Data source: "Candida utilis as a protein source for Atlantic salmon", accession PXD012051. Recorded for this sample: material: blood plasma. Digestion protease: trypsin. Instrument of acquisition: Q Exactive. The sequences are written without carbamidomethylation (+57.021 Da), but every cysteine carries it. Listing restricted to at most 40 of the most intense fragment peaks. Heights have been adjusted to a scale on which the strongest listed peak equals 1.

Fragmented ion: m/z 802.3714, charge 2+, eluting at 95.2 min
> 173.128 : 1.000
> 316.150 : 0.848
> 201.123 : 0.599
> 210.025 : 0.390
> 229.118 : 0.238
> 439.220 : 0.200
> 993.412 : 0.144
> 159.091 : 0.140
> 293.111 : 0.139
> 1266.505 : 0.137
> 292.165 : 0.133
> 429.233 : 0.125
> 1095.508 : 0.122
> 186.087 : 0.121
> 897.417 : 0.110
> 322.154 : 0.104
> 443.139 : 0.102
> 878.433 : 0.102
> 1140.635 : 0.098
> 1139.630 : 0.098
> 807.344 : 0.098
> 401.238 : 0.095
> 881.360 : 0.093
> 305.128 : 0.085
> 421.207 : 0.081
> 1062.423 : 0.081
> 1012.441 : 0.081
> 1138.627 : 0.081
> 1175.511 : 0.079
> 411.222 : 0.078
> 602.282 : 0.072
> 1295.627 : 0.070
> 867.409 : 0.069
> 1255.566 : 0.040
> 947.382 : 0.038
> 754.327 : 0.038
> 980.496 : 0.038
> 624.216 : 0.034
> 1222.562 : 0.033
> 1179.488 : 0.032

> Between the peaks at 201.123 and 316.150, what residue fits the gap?
A residue mass of 115.027, that of aspartate (D), matches the observed gap of 115.027.

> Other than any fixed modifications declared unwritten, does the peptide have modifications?
No modifications to list.

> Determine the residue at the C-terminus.
The residue is tyrosine (Y).

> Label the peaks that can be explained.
[(439.220, "y(3) +KEY"), (602.282, "y(4) +Y"), (1062.423, "y(8)"), (1175.511, "y(9) +L"), (201.123, "b(2) +SI"), (316.150, "b(3) +D"), (429.233, "b(4) +L"), (293.111, "y(2)-H2O"), (421.207, "y(3)-H2O"), (411.222, "b(4)-H2O"), (173.128, "a(2)"), (401.238, "a(4)"), (229.118, "int ID"), (292.165, "int YK")]

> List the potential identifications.
SIDLLDDTEYKEY
Chance of being right: 0.99

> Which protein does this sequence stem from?
Apolipoprotein A-I (apoa1, P27007), residues 50 to 62; the same sequence is also encoded elsewhere (other genes: 2).